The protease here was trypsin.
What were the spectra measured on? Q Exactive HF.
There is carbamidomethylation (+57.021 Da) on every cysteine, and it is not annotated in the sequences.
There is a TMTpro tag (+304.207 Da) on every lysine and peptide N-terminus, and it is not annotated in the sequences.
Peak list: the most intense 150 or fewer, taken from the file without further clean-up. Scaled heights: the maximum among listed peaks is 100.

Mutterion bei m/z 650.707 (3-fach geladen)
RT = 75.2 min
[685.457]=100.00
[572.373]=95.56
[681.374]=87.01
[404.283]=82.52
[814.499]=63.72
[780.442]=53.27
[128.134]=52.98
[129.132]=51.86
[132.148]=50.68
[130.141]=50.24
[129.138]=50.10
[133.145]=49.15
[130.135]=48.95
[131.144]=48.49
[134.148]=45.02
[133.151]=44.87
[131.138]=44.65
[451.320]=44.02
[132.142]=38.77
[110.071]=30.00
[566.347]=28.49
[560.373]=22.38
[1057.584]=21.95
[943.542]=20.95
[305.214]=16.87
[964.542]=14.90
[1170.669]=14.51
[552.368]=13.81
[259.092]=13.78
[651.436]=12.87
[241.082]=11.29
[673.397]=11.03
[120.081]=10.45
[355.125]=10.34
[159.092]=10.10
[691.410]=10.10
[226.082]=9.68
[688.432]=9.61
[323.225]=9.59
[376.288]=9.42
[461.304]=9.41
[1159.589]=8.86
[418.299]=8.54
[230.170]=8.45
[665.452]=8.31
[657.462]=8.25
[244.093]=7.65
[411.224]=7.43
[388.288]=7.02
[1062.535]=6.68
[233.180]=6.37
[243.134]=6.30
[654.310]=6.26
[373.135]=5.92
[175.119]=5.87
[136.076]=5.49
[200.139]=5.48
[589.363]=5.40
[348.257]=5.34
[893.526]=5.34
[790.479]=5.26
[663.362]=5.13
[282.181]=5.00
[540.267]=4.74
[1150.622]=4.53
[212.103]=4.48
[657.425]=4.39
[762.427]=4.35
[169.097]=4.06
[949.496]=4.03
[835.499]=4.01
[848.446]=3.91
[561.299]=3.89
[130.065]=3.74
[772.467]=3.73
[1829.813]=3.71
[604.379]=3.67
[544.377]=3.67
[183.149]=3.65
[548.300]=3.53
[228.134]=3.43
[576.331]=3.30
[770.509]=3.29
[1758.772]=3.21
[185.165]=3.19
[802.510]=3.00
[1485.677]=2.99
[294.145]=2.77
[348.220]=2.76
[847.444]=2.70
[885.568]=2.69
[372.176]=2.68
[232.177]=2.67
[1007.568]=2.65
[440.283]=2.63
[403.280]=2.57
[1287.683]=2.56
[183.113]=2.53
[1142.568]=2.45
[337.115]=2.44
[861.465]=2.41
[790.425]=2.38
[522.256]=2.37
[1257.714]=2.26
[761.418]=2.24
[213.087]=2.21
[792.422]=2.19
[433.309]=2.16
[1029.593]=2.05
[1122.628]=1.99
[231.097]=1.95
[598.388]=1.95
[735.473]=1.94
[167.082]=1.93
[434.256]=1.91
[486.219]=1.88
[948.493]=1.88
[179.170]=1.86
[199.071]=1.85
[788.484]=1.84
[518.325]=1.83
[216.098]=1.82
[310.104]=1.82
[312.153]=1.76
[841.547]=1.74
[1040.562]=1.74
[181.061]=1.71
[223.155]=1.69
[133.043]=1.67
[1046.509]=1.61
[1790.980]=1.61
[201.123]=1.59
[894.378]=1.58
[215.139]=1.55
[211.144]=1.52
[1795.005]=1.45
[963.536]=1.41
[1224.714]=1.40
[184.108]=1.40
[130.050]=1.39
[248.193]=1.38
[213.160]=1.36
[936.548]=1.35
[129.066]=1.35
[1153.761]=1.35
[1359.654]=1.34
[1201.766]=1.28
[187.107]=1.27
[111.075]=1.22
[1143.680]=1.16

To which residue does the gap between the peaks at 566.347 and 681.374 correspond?
The two peaks differ by 115.027; this matches aspartate (D), residue mass 115.027.

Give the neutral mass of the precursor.
1949.099 Da = 3 × (m/z − 1.00728).

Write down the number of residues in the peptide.
Peptide length = 12 residues.

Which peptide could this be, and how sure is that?
VPAIEENLVDDK
Confidence in the match: secure

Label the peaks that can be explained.
* 128.134 = tag reporter
* 129.132 = tag reporter
* 129.138 = tag reporter
* 130.135 = tag reporter
* 130.141 = tag reporter
* 131.138 = tag reporter
* 131.144 = tag reporter
* 132.142 = tag reporter
* 132.148 = tag reporter
* 133.145 = tag reporter
* 133.151 = tag reporter
* 134.148 = tag reporter
* 169.097 = internal-PA
* 185.165 = internal-LV-CO
* 200.139 = internal-NL-CO
* 213.160 = internal-LV
* 215.139 = internal-IE-CO
* 216.098 = internal-EN-CO
* 226.082 = internal-EN-H2O
* 228.134 = internal-NL
* 231.097 = internal-EE-CO
* 241.082 = internal-EE-H2O
* 243.134 = internal-IE
* 244.093 = internal-EN
* 259.092 = internal-EE
* 282.181 = internal-PAI
* 305.214 = tag ion
* 355.125 = internal-EEN-H2O
* 372.176 = internal-IEE
* 373.135 = internal-EEN
* 376.288 = a1
* 404.283 = b1
* 411.224 = internal-PAIE
* 433.309 = y1-H2O
* 451.320 = y1
* 486.219 = internal-IEEN
* 540.267 = internal-PAIEE
* 544.377 = a3
* 566.347 = y2
* 572.373 = b3
* 654.310 = internal-PAIEEN
* 657.462 = a4
* 663.362 = y3-H2O
* 681.374 = y3
* 685.457 = b4
* 762.427 = y4-H2O
* 780.442 = y4
* 814.499 = b5
* 893.526 = y5
* 943.542 = b6
* 1007.568 = y6
* 1029.593 = a7
* 1040.562 = b7-NH3
* 1057.584 = b7
* 1170.669 = b8

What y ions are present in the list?
y1, y2, y3, y4, y5 and y6.

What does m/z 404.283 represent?
The signal at m/z 404.283 corresponds to b1, namely the first residue (V), charge 1+.

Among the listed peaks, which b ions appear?
b1, b3, b4, b5, b6, b7 and b8.

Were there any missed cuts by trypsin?
No missed cleavages.